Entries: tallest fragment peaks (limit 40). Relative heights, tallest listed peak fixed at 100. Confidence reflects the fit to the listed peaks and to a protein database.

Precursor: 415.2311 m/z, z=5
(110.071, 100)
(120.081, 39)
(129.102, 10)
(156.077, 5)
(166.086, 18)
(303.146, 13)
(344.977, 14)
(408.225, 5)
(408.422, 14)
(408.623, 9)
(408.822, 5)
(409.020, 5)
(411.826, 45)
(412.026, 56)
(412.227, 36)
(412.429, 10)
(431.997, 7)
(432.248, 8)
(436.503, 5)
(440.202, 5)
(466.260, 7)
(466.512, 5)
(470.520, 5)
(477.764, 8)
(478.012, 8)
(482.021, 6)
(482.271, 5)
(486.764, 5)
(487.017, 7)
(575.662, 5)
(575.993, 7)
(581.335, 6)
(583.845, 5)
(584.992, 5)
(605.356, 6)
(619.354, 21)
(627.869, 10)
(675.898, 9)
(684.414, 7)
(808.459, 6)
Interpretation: KRLEKRPSSTALHQHHF
Probability correct: 90%
Mods: none; Chemical formula: C91H146N32O24; Monoisotopic mass: 2071.1188 Da; Intensity explained: 69%; Cleavages seen: 5 of 16; Protein: LIM domain-containing protein 1 (LIMD1, Q9UGP4)
Interpreted peaks:
(110.071, 100) = Imm-H
(120.081, 39) = Imm-F
(129.102, 10) = ?
(156.077, 5) = ?
(166.086, 18) = y1
(303.146, 13) = y2
(344.977, 14) = ?
(408.225, 5) = ?
(408.422, 14) = ?
(408.623, 9) = ?
(408.822, 5) = ?
(409.020, 5) = ?
(411.826, 45) = p-NH3 5+
(412.026, 56) = p-NH3 5+ isotope
(412.227, 36) = p-NH3 5+ 2nd isotope
(412.429, 10) = p-NH3 5+ 3rd isotope
(431.997, 7) = ?
(432.248, 8) = ?
(436.503, 5) = ?
(440.202, 5) = y3
(466.260, 7) = ?
(466.512, 5) = ?
(470.520, 5) = ?
(477.764, 8) = ?
(478.012, 8) = ?
(482.021, 6) = ?
(482.271, 5) = ?
(486.764, 5) = ?
(487.017, 7) = ?
(575.662, 5) = ?
(575.993, 7) = ?
(581.335, 6) = ?
(583.845, 5) = b10-NH3 2+
(584.992, 5) = ?
(605.356, 6) = ?
(619.354, 21) = b11-NH3 2+
(627.869, 10) = b11 2+
(675.898, 9) = b12-NH3 2+
(684.414, 7) = b12 2+
(808.459, 6) = b14-NH3 2+

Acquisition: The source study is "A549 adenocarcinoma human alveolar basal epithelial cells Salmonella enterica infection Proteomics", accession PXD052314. Organisms in this study: Escherichia coli and Homo sapiens. Recorded for this sample: strain: A549; material: cells. Protease digestion: not performed. Tandem mass spectra were obtained on Orbitrap Exploris 480 by means of HCD fragmentation.